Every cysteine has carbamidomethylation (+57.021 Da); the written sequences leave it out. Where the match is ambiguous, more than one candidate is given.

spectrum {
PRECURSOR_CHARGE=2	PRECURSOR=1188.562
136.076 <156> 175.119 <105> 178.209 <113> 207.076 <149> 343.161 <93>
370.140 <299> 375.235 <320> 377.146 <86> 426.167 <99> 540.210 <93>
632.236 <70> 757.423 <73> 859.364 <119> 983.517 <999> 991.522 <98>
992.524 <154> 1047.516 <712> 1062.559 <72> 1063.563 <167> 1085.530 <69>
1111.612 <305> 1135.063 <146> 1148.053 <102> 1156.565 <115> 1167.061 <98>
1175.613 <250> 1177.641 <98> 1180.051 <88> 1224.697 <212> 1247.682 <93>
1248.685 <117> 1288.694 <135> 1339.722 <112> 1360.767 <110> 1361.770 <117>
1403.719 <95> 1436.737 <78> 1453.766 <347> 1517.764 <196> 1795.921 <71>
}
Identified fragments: none made
Leading candidate: no confident match

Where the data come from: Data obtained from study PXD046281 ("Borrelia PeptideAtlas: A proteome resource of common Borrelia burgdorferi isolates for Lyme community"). The sample was prepared from Borreliella burgdorferi. The sample: run type: fraction series; strain: B31-5A4; extract: total proteome, high pH reversed-phase fractionation; fraction: fraction 3.